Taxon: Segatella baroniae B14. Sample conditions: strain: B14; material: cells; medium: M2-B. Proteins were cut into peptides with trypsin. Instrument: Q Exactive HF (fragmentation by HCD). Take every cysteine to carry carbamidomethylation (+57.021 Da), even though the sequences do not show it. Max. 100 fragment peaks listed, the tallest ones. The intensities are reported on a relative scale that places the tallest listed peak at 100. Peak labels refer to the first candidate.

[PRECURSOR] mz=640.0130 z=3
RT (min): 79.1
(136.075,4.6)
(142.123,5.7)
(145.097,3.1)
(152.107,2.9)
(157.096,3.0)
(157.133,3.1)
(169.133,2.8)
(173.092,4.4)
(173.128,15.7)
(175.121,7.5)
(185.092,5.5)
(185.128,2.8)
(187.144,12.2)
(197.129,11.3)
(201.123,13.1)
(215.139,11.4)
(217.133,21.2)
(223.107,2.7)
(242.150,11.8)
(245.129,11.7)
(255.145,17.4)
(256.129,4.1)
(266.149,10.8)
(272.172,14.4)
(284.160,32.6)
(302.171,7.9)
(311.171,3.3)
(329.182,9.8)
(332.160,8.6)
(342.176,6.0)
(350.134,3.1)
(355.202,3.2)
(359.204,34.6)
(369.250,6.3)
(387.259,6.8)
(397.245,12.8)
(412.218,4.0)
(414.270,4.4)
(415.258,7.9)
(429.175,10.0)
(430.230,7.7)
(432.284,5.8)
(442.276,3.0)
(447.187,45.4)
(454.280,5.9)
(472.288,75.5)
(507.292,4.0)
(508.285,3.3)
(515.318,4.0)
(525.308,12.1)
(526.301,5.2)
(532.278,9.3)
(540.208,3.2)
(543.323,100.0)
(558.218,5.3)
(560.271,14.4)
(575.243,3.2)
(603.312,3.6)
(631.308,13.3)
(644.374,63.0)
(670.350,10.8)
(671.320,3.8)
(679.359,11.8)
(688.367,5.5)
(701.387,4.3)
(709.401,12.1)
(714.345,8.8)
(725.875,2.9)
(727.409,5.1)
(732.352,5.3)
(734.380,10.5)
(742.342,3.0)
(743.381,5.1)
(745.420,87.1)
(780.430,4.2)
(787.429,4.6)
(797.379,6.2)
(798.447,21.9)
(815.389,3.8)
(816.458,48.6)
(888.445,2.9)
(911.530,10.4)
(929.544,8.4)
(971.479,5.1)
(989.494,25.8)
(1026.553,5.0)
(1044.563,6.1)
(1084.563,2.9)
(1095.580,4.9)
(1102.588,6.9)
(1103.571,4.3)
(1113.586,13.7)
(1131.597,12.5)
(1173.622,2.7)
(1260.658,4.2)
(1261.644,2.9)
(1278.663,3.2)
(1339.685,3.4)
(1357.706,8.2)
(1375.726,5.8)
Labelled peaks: int AT-CO = 145.097, int SP-CO = 157.096, int LA-CO = 157.133, int AT = 173.092, int SL-CO = 173.128, y1+ = 175.121, int SP = 185.092, int LA = 185.128, a2+ = 187.144, b2-H2O+ = 197.129, int SL = 201.123, b2+ = 215.139, int PF-CO = 217.133, int LQ = 242.150, int PF = 245.129, y2-NH3+ = 255.145, y2+ = 272.172, b3-H2O+ = 284.160, b3+ = 302.171, int SLQ-H2O = 311.171, int SLQ = 329.182, int PFS = 332.160, y3-NH3+ = 342.176, int FSD = 350.134, y3+ = 359.204, a4+ = 387.259, b4-H2O+ = 397.245, b4+ = 415.258, int TSLQ = 430.230, int PFSD = 447.187, y4-H2O+ = 454.280, y4+ = 472.288, b5-H2O+ = 525.308, y5-NH3+ = 526.301, int PFSDL = 560.271, int PFSDLA = 631.308, y6+ = 644.374, y13-H2O++ = 679.359, y13++ = 688.367, y7-H2O+ = 727.409, y14-H2O++ = 743.381, y7+ = 745.420, b7+ = 787.429, y8-H2O+ = 798.447, y8+ = 816.458, y9-H2O+ = 911.530, y9+ = 929.544, b9-H2O+ = 971.479, b9+ = 989.494, y10-H2O+ = 1026.553, y10+ = 1044.563, b10-H2O+ = 1084.563, b10+ = 1102.588, y11-H2O+ = 1113.586, y11+ = 1131.597, b11+ = 1173.622, y12-H2O+ = 1260.658, y12-NH3+ = 1261.644, y12+ = 1278.663, b13-H2O+ = 1357.706, b13+ = 1375.726
Rank 1: LTSLQPFSDLATTALSPR, secure
Chemical formula: C85H140N22O28
Calculated monoisotopic mass: 1917.0207 Da
Precursor error: -1.9 ppm
Matched intensity: 74%
Backbone bonds with an ion: 16 of 17
Protein's organism: Segatella baroniae
Residues the ladder does not order: L1-T2